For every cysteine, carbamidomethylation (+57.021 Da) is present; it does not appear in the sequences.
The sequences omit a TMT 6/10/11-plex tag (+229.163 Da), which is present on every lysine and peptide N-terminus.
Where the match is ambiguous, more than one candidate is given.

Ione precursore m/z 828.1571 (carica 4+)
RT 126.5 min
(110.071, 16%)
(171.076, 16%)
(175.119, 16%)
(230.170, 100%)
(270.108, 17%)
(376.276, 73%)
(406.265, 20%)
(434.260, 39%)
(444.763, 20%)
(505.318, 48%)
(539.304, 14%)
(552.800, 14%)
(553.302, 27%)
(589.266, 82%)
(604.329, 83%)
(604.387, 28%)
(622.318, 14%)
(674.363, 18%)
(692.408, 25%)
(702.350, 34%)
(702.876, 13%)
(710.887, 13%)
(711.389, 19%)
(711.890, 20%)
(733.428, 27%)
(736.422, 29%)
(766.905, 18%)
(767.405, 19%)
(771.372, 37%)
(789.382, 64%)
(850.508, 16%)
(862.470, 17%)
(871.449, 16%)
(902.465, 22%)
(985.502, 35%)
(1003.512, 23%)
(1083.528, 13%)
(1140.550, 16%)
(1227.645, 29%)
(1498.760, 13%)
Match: GFP[+15.9949]GPP[+15.9949]GPDGLP[+15.9949]GSM[+15.9949]GPP[+15.9949]GTPSVDHGFLVTR (prob. 0.25) or GFP[+15.9949]GPP[+15.9949]GPDGLP[+15.9949]GSMGP[+15.9949]P[+15.9949]GTPSVDHGFLVTR (prob. 0.10)
These differ only in where the modification sits.
Assignments (first sequence):
(110.071, 16%) <Imm-H>
(171.076, 16%) <unknown>
(175.119, 16%) <y1>
(230.170, 100%) <whole tag>
(270.108, 17%) <int(GPD)>
(376.276, 73%) <unknown>
(406.265, 20%) <a2>
(434.260, 39%) <b2>
(444.763, 20%) <unknown>
(505.318, 48%) <unknown>
(539.304, 14%) <unknown>
(552.800, 14%) <unknown>
(553.302, 27%) <unknown>
(589.266, 82%) <unknown>
(604.329, 83%) <b4>
(604.387, 28%) <unknown>
(622.318, 14%) <unknown>
(674.363, 18%) <unknown>
(692.408, 25%) <y6>
(702.350, 34%) <unknown>
(702.876, 13%) <unknown>
(710.887, 13%) <unknown>
(711.389, 19%) <unknown>
(711.890, 20%) <unknown>
(733.428, 27%) <unknown>
(736.422, 29%) <unknown>
(766.905, 18%) <unknown>
(767.405, 19%) <unknown>
(771.372, 37%) <unknown>
(789.382, 64%) <unknown>
(850.508, 16%) <unknown>
(862.470, 17%) <unknown>
(871.449, 16%) <b7>
(902.465, 22%) <unknown>
(985.502, 35%) <unknown>
(1003.512, 23%) <unknown>
(1083.528, 13%) <b9>
(1140.550, 16%) <b10>
(1227.645, 29%) <y11>
(1498.760, 13%) <y14>

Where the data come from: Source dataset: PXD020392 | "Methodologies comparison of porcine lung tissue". The sample derives from Sus scrofa domesticus. Proteins were cut into peptides with trypsin. Instrument: Orbitrap Fusion Lumos (fragmentation by HCD).